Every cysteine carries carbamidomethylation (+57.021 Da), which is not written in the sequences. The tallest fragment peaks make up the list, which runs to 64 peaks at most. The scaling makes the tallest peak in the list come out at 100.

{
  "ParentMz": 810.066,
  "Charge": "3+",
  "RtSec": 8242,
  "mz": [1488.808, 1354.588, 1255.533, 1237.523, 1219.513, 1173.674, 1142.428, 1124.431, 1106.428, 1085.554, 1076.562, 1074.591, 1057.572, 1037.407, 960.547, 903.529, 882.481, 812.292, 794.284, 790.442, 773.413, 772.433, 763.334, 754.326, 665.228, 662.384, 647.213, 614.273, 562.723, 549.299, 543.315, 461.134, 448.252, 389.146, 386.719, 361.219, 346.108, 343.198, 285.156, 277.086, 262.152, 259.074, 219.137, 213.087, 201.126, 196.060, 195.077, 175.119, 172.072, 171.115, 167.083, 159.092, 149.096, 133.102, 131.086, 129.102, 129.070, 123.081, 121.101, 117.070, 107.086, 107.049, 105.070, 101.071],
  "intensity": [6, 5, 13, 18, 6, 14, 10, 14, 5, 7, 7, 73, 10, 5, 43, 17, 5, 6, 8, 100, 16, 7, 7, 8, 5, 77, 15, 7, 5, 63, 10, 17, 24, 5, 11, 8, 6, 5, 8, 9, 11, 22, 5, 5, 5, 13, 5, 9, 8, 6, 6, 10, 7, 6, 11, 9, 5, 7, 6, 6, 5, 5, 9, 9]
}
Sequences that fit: {"EM(ox)SDWFKDSLVNGLQLTSVSR": "99%"}
Calculated mass: 2427.1740 Da
Bond coverage: 15 of 20
Protein match: Alanine--glyoxylate aminotransferase 1 (AGX1, P43567)
Protein positions: 288-308
Species: Saccharomyces cerevisiae
Order taken from the database: E1-M2, S3-W5, D8-L10
Annotation:
Q immonium: 101.071
W immonium: 159.092
internal GL: 171.115
internal NG: 172.072
y1: 175.119
internal SL: 201.126
b2-64: 213.087
b2-18: 259.074
y2: 262.152
b2: 277.086
internal NGL: 285.156
internal QLT: 343.198
b3-18: 346.108
y3: 361.219
y7-18^2: 386.719
internal SDW: 389.146
y4: 448.252
b4-18: 461.134
y5: 549.299
b9-18^2: 562.723
b5-18: 647.213
y6: 662.384
b5: 665.228
b13-18^2: 754.326
b13^2: 763.334
y7-18: 772.433
y7-17: 773.413
y7: 790.442
b6-18: 794.284
b6: 812.292
y16^2: 882.481
y8: 903.529
y9: 960.547
b8-18: 1037.407
y10-17: 1057.572
y10: 1074.591
y19^2: 1076.562
b9-18: 1124.431
y11: 1173.674
b10-18: 1237.523
b10: 1255.533
b11: 1354.588
y14: 1488.808

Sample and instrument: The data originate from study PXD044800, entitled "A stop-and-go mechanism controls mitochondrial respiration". Species: Saccharomyces cerevisiae. Recorded for this sample: material: mitochondria. Digested with trypsin. The mass spectrometer used for acquisition was Orbitrap Exploris 480.